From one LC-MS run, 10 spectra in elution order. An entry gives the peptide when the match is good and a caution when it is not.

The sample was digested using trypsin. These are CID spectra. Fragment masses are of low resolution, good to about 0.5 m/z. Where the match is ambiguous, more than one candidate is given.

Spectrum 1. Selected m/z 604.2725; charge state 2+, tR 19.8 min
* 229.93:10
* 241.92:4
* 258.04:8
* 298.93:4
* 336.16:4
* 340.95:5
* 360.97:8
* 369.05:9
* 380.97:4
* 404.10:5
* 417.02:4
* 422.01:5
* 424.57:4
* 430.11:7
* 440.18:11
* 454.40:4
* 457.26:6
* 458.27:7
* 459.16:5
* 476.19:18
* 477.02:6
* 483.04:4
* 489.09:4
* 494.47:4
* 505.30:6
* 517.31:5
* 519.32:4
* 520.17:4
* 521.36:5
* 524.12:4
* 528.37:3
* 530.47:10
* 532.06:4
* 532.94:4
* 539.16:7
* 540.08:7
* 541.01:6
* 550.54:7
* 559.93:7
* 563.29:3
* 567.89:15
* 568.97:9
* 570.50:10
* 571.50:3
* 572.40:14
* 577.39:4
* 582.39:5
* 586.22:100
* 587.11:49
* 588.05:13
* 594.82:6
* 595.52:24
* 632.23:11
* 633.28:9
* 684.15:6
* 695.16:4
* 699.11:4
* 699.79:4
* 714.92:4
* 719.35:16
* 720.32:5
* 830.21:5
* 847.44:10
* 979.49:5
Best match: NN[+0.9840]MQSGVNNTK, possible; or N[+0.9840]NMQSGVNNTK, possible
Precursor neutral mass: 1206.530 Da
Fragment ions, taking the likeliest candidate: 229.93: b2+ | 360.97: b3+ | 458.27: y4-H2O+ | 476.19: y4+ | 477.02: y4+ isotope | 489.09: b4+ | 595.52: precursor-H2O++ | 632.23: y6+ | 719.35: y7+ | 720.32: y7+ isotope | 847.44: y8+

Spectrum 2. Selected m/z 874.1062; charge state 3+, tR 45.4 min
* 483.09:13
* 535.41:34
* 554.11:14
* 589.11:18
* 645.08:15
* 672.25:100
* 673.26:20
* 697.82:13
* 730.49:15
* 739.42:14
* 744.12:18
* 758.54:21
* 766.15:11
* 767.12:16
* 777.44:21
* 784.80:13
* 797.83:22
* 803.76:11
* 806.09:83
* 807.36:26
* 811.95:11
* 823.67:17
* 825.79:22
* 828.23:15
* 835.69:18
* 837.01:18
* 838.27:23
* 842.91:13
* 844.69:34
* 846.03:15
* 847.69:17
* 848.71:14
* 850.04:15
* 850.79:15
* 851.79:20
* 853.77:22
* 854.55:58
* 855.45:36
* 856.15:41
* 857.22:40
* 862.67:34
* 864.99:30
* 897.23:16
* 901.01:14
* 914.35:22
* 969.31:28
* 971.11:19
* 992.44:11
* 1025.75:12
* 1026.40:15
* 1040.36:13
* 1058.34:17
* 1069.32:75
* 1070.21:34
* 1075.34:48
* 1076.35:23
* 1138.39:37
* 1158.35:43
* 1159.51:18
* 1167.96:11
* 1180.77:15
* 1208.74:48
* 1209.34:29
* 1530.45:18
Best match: NSSGHAQGSAIVNVLDRPGPC[+57.0215]QNLK as its M+1 isotope, unlikely; or NSSGHAQGSAIVNVLDRPGPC[+57.0215]QN[+0.9840]LK, unlikely; or NSSGHAQGSAIVNVLDRPGPC[+57.0215]Q[+0.9840]NLK, unlikely
Precursor neutral mass: 2619.297 Da (M+1 peak)
Fragment ions, taking the likeliest candidate: 483.09: b5+ | 535.41: y9++ | 554.11: b6+ | 739.42: b8+ | 767.12: b16-H2O++ | 897.23: b10+ or y16++ | 992.44: b11-H2O+ | 1069.32: y20++ or y9+ | 1180.77: b23++

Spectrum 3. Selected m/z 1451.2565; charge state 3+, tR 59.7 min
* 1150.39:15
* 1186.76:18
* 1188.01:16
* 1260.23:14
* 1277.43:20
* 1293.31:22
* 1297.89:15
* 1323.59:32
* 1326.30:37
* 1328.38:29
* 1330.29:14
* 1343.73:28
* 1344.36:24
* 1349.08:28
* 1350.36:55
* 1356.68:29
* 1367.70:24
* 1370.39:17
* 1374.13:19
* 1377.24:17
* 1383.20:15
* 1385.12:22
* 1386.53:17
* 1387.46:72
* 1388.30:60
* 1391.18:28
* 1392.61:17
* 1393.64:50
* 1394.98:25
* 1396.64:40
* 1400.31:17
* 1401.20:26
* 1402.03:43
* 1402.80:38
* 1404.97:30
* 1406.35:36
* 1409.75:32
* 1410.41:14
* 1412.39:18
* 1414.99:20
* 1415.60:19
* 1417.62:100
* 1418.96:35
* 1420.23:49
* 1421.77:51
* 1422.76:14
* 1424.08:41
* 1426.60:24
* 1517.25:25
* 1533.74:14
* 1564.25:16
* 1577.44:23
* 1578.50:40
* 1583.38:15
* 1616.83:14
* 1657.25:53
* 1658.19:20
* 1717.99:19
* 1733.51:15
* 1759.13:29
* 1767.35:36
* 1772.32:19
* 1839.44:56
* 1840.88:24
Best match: not identified
Precursor neutral mass: 4350.748 Da

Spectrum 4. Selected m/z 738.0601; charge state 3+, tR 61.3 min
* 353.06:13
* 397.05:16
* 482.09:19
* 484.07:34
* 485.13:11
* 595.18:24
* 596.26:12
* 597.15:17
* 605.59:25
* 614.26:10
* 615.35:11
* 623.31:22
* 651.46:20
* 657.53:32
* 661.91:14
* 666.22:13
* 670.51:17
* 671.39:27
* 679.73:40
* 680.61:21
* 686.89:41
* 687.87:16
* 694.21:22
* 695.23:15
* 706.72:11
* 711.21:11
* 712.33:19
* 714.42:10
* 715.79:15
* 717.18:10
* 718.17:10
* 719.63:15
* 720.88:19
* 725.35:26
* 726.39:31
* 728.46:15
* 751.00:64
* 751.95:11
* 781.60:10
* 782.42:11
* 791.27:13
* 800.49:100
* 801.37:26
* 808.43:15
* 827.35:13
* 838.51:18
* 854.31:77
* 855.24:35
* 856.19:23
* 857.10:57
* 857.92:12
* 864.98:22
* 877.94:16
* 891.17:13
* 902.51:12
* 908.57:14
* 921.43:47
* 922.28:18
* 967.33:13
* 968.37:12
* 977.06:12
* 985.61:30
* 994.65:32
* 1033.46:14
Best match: no confident match
Precursor neutral mass: 2211.158 Da

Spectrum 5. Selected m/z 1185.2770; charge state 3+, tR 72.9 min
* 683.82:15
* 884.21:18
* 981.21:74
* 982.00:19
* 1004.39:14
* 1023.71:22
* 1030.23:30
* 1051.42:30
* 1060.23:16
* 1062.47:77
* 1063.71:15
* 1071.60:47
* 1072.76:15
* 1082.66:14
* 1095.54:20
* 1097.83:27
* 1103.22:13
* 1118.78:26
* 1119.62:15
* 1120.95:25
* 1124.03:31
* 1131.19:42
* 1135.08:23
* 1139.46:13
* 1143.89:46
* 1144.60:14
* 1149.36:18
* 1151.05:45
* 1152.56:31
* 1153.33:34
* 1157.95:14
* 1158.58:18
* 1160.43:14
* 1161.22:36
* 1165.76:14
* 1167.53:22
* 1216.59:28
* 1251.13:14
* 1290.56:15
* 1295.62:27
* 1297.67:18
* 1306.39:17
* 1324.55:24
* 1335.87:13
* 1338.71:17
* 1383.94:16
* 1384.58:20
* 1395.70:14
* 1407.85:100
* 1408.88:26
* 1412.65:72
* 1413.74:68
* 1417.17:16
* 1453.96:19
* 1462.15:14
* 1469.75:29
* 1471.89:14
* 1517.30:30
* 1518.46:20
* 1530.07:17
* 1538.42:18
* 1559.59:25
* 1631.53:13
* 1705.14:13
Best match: LGVHALSCHGWVLGEHGDSSVPVWSGVNVAGVSLK, likely
Precursor neutral mass: 3552.809 Da
Fragment ions: 1030.23: y11+ | 1062.47: y21++ | 1071.60: b21++ | 1095.54: y32+++ | 1160.43: b23-H2O++ | 1161.22: b11+ | 1216.59: y12+ | 1306.39: b25++ | 1383.94: b27++ | 1395.70: y14-NH3+ | 1412.65: y14+ | 1413.74: y14+ isotope | 1517.30: b30-H2O++ | 1559.59: b15+

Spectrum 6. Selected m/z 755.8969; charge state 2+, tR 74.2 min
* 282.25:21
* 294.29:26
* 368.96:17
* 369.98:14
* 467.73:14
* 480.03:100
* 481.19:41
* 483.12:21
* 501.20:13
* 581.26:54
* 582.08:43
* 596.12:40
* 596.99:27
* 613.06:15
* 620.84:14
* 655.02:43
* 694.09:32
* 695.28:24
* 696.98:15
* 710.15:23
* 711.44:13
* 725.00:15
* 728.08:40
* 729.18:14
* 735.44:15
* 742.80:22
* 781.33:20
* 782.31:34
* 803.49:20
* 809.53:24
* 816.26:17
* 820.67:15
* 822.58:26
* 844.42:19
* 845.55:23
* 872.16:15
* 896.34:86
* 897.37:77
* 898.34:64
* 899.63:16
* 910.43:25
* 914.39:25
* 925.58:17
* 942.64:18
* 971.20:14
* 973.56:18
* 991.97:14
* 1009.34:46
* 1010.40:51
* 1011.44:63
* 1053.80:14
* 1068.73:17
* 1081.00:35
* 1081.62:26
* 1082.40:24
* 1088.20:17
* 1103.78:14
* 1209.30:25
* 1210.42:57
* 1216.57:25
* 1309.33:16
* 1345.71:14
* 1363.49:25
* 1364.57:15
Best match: no reliable match
Precursor neutral mass: 1509.779 Da

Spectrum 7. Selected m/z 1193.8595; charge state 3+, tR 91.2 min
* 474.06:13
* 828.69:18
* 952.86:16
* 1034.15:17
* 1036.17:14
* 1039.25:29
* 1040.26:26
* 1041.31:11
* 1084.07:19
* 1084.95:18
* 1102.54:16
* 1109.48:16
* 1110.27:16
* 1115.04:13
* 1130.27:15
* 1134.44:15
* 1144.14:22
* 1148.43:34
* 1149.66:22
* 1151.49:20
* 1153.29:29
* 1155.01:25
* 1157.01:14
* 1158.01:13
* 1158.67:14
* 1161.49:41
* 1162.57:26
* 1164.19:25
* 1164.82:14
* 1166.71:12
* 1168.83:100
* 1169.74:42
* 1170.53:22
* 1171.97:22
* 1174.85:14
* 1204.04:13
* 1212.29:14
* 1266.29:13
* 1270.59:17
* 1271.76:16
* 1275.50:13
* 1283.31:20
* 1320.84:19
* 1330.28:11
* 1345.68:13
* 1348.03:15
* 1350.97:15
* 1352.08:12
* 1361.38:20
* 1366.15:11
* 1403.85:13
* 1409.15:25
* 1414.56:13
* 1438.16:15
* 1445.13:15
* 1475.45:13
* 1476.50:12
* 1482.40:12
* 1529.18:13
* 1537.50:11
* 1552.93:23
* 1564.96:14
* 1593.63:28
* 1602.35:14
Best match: QFTGPEIQFLLSC[+57.0215]SEADENEMINC[+57.0215]EEFANR as its M+1 isotope, unlikely
Precursor neutral mass: 3578.557 Da (M+1 peak)
Fragment ions: 1039.25: y8+ | 1084.07: b19++ | 1109.48: y18++ | 1148.43: b20++ | 1153.29: y19++ | 1161.49: b10+ | 1162.57: b10+ isotope | 1266.29: y21++ or y10-NH3+ | 1270.59: b22++ | 1283.31: y10+ | 1361.38: b12+ | 1403.85: y23++

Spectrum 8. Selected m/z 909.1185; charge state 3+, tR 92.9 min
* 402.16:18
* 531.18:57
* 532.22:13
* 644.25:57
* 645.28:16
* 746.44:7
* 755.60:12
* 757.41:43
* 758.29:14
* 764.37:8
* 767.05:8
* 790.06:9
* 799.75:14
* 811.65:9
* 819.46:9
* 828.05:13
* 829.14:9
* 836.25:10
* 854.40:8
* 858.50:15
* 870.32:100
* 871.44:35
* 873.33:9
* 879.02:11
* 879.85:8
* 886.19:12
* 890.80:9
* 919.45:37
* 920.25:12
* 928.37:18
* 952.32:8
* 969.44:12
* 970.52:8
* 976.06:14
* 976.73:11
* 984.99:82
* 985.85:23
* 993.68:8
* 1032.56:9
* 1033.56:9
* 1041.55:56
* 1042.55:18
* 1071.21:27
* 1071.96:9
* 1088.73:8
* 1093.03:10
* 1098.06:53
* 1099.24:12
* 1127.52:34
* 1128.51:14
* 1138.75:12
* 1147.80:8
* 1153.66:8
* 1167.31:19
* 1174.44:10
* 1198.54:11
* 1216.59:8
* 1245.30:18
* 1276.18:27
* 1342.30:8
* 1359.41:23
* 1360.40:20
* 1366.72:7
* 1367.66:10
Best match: AKSDQ[+0.9840]LHSSNENLANKVNEN[+0.9840]ELLR, likely; or AKSDQ[+0.9840]LHSSNENLANKVN[+0.9840]ENELLR, unlikely
Precursor neutral mass: 2724.334 Da
Fragment ions, taking the likeliest candidate: 402.16: b4+ | 531.18: b5+ | 532.22: b5+ isotope | 644.25: b6+ | 764.37: y13++ or b7-NH3+ | 870.32: b16++ | 886.19: y15++ | 919.45: b17++ | 969.44: y8-H2O+ | 970.52: y8-H2O+ isotope | 976.73: b18++ | 1041.55: y18++ | 1098.06: y19++ | 1198.54: b11+ | 1276.18: b23++

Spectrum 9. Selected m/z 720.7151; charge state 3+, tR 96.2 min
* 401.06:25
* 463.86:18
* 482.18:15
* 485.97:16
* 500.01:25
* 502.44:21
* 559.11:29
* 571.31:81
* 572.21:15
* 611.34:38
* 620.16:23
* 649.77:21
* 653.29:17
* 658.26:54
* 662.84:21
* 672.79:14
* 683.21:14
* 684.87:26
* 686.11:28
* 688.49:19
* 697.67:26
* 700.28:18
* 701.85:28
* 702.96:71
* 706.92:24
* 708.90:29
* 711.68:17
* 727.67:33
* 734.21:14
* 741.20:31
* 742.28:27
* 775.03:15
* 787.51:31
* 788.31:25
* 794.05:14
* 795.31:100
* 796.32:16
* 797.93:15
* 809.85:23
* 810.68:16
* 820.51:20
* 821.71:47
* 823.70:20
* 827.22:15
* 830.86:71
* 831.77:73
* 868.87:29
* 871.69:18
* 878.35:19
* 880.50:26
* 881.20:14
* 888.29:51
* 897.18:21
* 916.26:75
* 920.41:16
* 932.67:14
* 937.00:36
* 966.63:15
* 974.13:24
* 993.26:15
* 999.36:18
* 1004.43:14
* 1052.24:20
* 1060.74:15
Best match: DLTAVSNN[+0.9840]AGVDNFGLGLLLR, possible; or DLTAVSN[+0.9840]NAGVDNFGLGLLLR, unlikely; or DLTAVSNNAGVDN[+0.9840]FGLGLLLR, unlikely
Precursor neutral mass: 2159.123 Da
Fragment ions, taking the likeliest candidate: 401.06: y3+ or b4+ | 500.01: b5+ | 559.11: y10++ or a6+ | 571.31: y5+ | 572.21: y5+ isotope | 672.79: y13++ | 683.21: b7-H2O+ | 741.20: y7+ | 787.51: y15++ | 795.31: b16++ | 823.70: b17++ | 830.86: y16++ | 880.50: y17++ or b18++ | 888.29: y8+ | 916.26: y18++ | 937.00: b19++ | 966.63: y19++ | 993.26: b20++

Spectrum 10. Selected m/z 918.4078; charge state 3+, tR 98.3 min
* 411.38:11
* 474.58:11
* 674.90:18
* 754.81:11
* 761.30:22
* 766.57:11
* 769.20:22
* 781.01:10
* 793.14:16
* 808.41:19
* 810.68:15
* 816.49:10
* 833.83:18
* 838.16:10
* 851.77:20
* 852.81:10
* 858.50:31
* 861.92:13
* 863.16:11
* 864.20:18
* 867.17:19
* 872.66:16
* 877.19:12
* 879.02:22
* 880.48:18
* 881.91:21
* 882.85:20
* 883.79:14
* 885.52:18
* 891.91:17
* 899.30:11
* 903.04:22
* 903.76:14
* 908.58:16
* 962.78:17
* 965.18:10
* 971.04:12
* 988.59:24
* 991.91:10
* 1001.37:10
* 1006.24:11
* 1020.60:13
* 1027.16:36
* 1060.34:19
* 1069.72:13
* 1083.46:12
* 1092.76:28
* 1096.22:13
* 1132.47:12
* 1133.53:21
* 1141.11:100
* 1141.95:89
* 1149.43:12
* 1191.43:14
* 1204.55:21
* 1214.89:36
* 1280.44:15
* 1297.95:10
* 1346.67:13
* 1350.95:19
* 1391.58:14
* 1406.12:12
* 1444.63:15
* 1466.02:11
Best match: no confident match
Precursor neutral mass: 2752.202 Da